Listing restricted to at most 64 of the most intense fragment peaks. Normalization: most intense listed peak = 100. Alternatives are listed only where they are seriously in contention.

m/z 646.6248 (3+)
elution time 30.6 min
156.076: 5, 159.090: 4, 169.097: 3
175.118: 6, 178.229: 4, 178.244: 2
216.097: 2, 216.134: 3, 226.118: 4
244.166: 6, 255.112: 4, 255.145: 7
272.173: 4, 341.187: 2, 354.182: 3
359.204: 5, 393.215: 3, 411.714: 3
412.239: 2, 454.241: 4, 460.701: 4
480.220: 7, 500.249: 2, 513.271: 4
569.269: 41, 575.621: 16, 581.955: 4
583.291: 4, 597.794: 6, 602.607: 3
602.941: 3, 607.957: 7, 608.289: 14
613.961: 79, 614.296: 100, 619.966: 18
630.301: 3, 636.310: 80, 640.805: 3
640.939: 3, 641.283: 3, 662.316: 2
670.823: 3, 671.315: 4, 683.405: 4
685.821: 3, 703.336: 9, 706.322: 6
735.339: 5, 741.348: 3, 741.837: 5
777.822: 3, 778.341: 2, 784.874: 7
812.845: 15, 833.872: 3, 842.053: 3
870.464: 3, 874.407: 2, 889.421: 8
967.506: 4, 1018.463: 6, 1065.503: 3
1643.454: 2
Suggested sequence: DRVES(ph)PREWGGTESPR
Est. probability: 99%
Modified residues: phosphorylation on S5
Theoretical neutral mass: 1936.8429 Da
Share of listed intensity explained: 68%
Cleavages seen: 9 of 15
Species: Mus musculus
Neutral mass: 1936.853 Da
Residues the ladder does not order: D1-R2, V3-E4, P6-R7, G10-E13
Peak labels:
159.09: immonium W
175.12: y1
216.10: internal GGT
255.11: b2-NH3
255.15: y2-NH3
272.17: y2
341.19: y3-H2O
354.18: b3-NH3
359.20: y3
411.71: b7-H3PO4++
460.70: b7++
500.25: b4
569.27: b5-H3PO4
597.79: b10-H3PO4++
613.96: p-H3PO4+++
614.30: p-H3PO4+++ M+1
636.31: y11++
640.94: p-NH3+++
670.82: y12-H3PO4++
703.34: y7
735.34: y13-H3PO4++
741.35: b13-H3PO4++
784.87: y14-H3PO4++
833.87: y14++
889.42: y8
1018.46: y9

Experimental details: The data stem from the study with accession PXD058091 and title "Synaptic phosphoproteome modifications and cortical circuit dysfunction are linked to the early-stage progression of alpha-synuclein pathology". Sampled organism(s): Mus musculus. Sample details: strain: C57; material: sensorimotor cortex homogenate; treatment: alpha-synuclein preformed fibrils; time: 3 months post-injection; extract: phosphopeptide enrichment (PolyMAC). Digestion protease: trypsin. The peptide ions were fragmented by HCD; the mass spectrometer was Orbitrap Fusion Lumos.